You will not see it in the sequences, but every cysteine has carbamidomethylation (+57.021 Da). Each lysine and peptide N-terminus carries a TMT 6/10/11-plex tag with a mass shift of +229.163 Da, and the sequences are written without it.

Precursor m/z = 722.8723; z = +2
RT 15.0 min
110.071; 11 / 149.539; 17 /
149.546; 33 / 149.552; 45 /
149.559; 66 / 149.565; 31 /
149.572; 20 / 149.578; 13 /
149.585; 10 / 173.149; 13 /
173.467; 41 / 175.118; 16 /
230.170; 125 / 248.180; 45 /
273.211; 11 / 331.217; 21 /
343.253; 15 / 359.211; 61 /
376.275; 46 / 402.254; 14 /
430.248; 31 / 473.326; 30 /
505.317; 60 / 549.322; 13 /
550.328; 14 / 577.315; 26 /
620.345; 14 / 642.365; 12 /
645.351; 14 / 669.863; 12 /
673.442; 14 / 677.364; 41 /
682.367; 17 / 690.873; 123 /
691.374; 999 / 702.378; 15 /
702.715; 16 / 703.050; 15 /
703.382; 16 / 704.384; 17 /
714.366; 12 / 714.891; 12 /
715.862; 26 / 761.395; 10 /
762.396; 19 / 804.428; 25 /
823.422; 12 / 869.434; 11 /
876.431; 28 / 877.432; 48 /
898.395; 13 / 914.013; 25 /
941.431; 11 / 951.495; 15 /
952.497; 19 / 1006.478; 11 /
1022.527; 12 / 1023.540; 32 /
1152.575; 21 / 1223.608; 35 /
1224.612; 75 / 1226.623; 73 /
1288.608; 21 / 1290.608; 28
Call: EAFTM[+15.9949]DEK
ID confidence: 90%
Formula: C57[13C]8H103N11[15N]2O21S
Matched intensity: 23%
Protein's organism: Chaetomium thermophilum
Measured neutral mass: 1443.730 Da
Assignments:
110.071; 11 "unknown" / 149.539; 17 "unknown" /
149.546; 33 "unknown" / 149.552; 45 "unknown" /
149.559; 66 "unknown" / 149.565; 31 "unknown" /
149.572; 20 "unknown" / 149.578; 13 "unknown" /
149.585; 10 "unknown" / 173.149; 13 "unknown" /
173.467; 41 "unknown" / 175.118; 16 "unknown" /
230.170; 125 "intact tag" / 248.180; 45 "unknown" /
273.211; 11 "unknown" / 331.217; 21 "a(1)+" /
343.253; 15 "unknown" / 359.211; 61 "b(1)+" /
376.275; 46 "y(1)+" / 402.254; 14 "a(2)+" /
430.248; 31 "b(2)+" / 473.326; 30 "unknown" /
505.317; 60 "y(2)+" / 549.322; 13 "a(3)+" /
550.328; 14 "unknown" / 577.315; 26 "b(3)+" /
620.345; 14 "y(3)+" / 642.365; 12 "unknown" /
645.351; 14 "unknown" / 669.863; 12 "unknown" /
673.442; 14 "unknown" / 677.364; 41 "unknown" /
682.367; 17 "unknown" / 690.873; 123 "parent-CH4SO++" /
691.374; 999 "unknown" / 702.378; 15 "unknown" /
702.715; 16 "unknown" / 703.050; 15 "unknown" /
703.382; 16 "y(4)-CH4SO+" / 704.384; 17 "unknown" /
714.366; 12 "unknown" / 714.891; 12 "unknown" /
715.862; 26 "unknown" / 761.395; 10 "b(5)-CH4SO+" /
762.396; 19 "unknown" / 804.428; 25 "y(5)-CH4SO+" /
823.422; 12 "unknown" / 869.434; 11 "unknown" /
876.431; 28 "b(6)-CH4SO+" / 877.432; 48 "unknown" /
898.395; 13 "unknown" / 914.013; 25 "unknown" /
941.431; 11 "unknown" / 951.495; 15 "y(6)-CH4SO+" /
952.497; 19 "unknown" / 1006.478; 11 "unknown" /
1022.527; 12 "y(7)-CH4SO+" / 1023.540; 32 "unknown" /
1152.575; 21 "unknown" / 1223.608; 35 "unknown" /
1224.612; 75 "unknown" / 1226.623; 73 "unknown" /
1288.608; 21 "unknown" / 1290.608; 28 "unknown"

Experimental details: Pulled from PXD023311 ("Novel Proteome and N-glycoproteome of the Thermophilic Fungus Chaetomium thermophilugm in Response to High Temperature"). The sample derives from Thermochaetoides thermophila. Sample conditions: strain: CGMCC 3.17990; material: mycelium; medium: CCM medium; time: 3 days growth; temperature: 30, 50 and 55 °C mixed in one TMT set; fraction: 6. The proteins were cleaved with trypsin. The peptide ions were fragmented by HCD; the mass spectrometer was Q Exactive Plus.